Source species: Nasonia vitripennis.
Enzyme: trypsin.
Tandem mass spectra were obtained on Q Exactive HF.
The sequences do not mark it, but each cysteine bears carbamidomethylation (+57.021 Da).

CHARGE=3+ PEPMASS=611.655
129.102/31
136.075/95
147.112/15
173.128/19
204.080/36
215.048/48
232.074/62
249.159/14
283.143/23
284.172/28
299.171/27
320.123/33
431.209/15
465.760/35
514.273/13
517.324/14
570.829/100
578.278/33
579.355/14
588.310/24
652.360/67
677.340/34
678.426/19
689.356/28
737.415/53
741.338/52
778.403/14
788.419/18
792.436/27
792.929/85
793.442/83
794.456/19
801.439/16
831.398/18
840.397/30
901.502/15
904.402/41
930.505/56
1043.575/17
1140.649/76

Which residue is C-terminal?
Lysine, symbol K.

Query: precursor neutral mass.
With 1.00728 as the proton mass, (m/z − 1.00728) × 3 = 1831.943 Da.

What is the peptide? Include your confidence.
  ACQGIYPLHDVYIRK (very strong)

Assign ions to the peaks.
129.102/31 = y1-H2O
136.075/95 = imm Y
147.112/15 = y1
173.128/19 = ?
204.080/36 = a2
215.048/48 = ?
232.074/62 = b2
249.159/14 = ?
283.143/23 = ?
284.172/28 = ?
299.171/27 = int(QGI)
320.123/33 = ?
431.209/15 = ?
465.760/35 = y7++
514.273/13 = ?
517.324/14 = ?
570.829/100 = y9++
578.278/33 = ?
579.355/14 = y4
588.310/24 = ?
652.360/67 = y10++
677.340/34 = ?
678.426/19 = y5
689.356/28 = ?
737.415/53 = y12++
741.338/52 = ?
778.403/14 = ?
788.419/18 = ?
792.436/27 = y13-H2O++
792.929/85 = y13-NH3++
793.442/83 = ?
794.456/19 = ?
801.439/16 = y13++
831.398/18 = ?
840.397/30 = ?
901.502/15 = ?
904.402/41 = ?
930.505/56 = y7
1043.575/17 = ?
1140.649/76 = y9
Looks chimeric with: GDFYYFM(+15.99)HK, 2+, precursor 612.26. Ions: y2 284.17, b3 320.12, y3 431.21, y5 741.34, y6 904.40